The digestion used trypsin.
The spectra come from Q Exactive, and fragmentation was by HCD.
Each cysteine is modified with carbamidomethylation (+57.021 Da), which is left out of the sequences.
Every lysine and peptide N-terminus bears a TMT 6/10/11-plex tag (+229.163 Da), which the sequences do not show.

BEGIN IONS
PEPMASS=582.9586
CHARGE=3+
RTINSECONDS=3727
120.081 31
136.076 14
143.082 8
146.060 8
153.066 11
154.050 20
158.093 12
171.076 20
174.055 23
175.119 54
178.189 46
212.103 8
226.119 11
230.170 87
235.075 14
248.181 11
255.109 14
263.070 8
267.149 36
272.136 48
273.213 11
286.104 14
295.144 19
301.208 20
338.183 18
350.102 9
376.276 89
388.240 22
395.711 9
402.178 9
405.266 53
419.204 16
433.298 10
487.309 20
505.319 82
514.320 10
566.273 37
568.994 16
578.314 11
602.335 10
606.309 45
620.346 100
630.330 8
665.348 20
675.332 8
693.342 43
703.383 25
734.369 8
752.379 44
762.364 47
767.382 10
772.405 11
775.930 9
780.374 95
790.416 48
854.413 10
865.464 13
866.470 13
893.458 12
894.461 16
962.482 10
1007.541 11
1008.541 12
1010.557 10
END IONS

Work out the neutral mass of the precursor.
The value is 1745.854 Da, the product of (m/z − 1.00728) and 3.

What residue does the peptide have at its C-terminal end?
Lysine, symbol K.

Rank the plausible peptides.
ASW(diox)SSLSM(ox)DEK
Assignment confidence: good
Next best: -

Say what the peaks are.
m/z 230.170: tag ion
m/z 235.075: int SM(ox)
m/z 263.070: int M(ox)D
m/z 273.213: a1
m/z 301.208: b1
m/z 350.102: int SM(ox)D
m/z 376.276: y1
m/z 388.240: b2
m/z 487.309: y2-H2O
m/z 505.319: y2
m/z 578.314: a3
m/z 602.335: y3-H2O
m/z 606.309: b3
m/z 620.346: y3
m/z 665.348: a4
m/z 675.332: b4-H2O
m/z 693.342: b4
m/z 703.383: y4-CH4SO
m/z 752.379: a5
m/z 762.364: b5-H2O
m/z 767.382: y4
m/z 780.374: b5
m/z 790.416: y5-CH4SO
m/z 854.413: y5
m/z 865.464: a6
m/z 866.470: a6 iso1
m/z 893.458: b6
m/z 962.482: b7-H2O